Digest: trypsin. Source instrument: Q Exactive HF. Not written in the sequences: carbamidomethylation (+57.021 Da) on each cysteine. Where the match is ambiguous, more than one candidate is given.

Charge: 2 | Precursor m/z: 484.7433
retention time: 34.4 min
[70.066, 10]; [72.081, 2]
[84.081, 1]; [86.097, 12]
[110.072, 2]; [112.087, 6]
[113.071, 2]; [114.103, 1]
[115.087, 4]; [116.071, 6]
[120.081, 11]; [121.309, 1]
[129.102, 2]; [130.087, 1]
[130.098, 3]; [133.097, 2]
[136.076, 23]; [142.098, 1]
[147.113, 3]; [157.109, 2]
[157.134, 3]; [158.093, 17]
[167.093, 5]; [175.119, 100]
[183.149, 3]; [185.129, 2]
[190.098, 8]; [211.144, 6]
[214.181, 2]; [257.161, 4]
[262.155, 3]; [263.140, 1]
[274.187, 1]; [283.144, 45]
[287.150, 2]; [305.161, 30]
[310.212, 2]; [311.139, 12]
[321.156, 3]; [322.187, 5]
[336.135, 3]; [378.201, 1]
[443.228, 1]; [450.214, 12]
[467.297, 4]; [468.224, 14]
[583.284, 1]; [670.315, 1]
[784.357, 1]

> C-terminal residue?
Arginine, i.e. R.

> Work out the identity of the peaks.
175.119 is y1; 283.144 is y5-18(2+); 136.076 is imm Y; 158.093 is y1-17; 86.097 is imm L/I; 112.087 is imm R-17; 157.134 is a2; 262.155 is y2; 157.109 is y1-18; 185.129 is b2; 784.357 is y7; 583.284 is y5; 670.315 is y6; 443.228 is b5

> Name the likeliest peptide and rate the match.
IANSGYTSR
Match probability: 99%
Alternative assignments: nothing close

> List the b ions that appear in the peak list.
b2 and b5.

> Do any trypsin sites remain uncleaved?
No missed cleavages.

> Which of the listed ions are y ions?
y1, y2, y5, y6 and y7.

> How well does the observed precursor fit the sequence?
Calculated m/z: 484.7434; error: -0.3 ppm.